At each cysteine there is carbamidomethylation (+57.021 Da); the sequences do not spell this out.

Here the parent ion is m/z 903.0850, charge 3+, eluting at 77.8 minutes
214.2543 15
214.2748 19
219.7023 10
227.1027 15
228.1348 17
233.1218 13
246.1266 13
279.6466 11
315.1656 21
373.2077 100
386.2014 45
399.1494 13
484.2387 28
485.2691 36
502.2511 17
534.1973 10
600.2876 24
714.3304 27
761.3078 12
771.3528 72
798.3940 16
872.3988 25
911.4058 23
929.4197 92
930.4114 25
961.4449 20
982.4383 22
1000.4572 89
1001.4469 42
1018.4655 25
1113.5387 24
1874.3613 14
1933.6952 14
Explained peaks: internal-EP 227.10 | internal-GK[Acetyl] 228.13 | internal-SGK[Acetyl] 315.17 | y3 373.21 | b4 386.20 | internal-GPDE 399.15 | y4-18 484.24 | b5 485.27 | y4 502.25 | b6 600.29 | y6 714.33 | y7 771.35 | b8 798.39 | y8 872.40 | y9-18 911.41 | y9 929.42 | b9 961.44 | y10-18 982.44 | y10 1000.46 | b10-17 1001.45 | b10 1018.47 | y11 1113.54
Interpretation: ASGK[Acetyl]VDPTYGLESSCIAGTGPDEPEK
Confidence: low, 60%
Alternative assignments: [Acetyl]-ASGKVDPTYGLESSCIAGTGPDEPEK [very low, 35%]
These differ only in where the modification sits.
Organism: Homo sapiens
Observed mass: 2706.233 Da

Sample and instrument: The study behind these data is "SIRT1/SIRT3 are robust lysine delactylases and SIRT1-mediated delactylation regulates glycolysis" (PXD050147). Origin (species): Homo sapiens. The study asks whether the sirtuins SIRT1 and SIRT3 remove lysine lactylation (Kla) and which proteins they target. Proteins from wild-type, SIRT1 knockout and SIRT3 knockout HepG2 cells were digested, and lactylated or acetylated peptides were enriched with pan-specific antibodies and quantified. Digestion: trypsin. Recorded with HCD fragmentation (instrument: Q Exactive HF).